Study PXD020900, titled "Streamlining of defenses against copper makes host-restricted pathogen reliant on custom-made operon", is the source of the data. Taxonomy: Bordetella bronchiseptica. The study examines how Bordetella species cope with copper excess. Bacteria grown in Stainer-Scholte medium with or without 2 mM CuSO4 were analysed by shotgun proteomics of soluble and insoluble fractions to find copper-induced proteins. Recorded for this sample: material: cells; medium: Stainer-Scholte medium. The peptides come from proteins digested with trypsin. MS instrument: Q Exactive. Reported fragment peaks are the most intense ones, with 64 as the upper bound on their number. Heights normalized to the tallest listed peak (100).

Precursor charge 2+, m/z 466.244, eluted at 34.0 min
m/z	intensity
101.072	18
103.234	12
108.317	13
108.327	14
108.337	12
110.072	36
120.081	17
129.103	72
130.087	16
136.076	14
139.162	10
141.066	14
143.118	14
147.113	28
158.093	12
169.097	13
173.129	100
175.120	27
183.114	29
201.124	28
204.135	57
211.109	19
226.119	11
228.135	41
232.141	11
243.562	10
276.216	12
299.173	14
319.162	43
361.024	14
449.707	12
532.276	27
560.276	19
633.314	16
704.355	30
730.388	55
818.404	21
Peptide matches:
#1 INATGGVN[Deamidated]GK: 99%
Molecular formula: C38H66N12O15; Monoisotopic mass: 930.4771 Da; Share of listed intensity explained: 42%; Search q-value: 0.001; Protein match: Leucine-, isoleucine-, valine-, threonine-, and alanine-binding protein (braC, A0ABR4RJI8); Organism: Bordetella bronchiseptica; Neutral mass: 930.473 Da; Order not fixed by the main ion series: G5-V7
Matched peaks:
| m/z | ion |
|---|---|
| 129.10 | y1-H2O+ |
| 204.14 | y2+ |
| 319.16 | y3+ |
| 228.14 | b2+ |
| 704.36 | y8+ |
| 147.11 | y1+ |
| 532.28 | y6+ |
| 818.40 | y9+ |
| 211.11 | b2-NH3+ |
| 130.09 | y1-NH3+ |
| 633.31 | y7+ |
| 299.17 | b3+ |